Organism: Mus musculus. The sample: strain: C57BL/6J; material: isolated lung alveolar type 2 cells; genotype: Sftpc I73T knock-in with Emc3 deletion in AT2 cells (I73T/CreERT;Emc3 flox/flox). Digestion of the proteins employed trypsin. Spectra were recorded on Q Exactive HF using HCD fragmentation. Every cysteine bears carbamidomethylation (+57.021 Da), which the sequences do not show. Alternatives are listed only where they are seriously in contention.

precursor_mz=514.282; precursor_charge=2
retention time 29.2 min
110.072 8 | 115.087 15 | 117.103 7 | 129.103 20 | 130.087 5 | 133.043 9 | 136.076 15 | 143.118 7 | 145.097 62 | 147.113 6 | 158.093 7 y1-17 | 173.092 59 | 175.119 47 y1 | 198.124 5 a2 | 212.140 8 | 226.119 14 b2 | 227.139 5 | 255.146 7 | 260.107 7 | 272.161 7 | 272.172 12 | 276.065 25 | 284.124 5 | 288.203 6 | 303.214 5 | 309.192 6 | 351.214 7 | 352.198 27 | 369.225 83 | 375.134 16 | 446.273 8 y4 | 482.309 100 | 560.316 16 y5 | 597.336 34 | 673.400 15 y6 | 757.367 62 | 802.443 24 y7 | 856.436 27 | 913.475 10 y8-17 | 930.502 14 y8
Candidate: PQELNGITR
Posterior probability: 99%
Mods: none
Matched intensity: 20%
Cleavages seen: 6 of 8
Observed mass: 1026.549 Da
Stretches of unproven order: G6-T8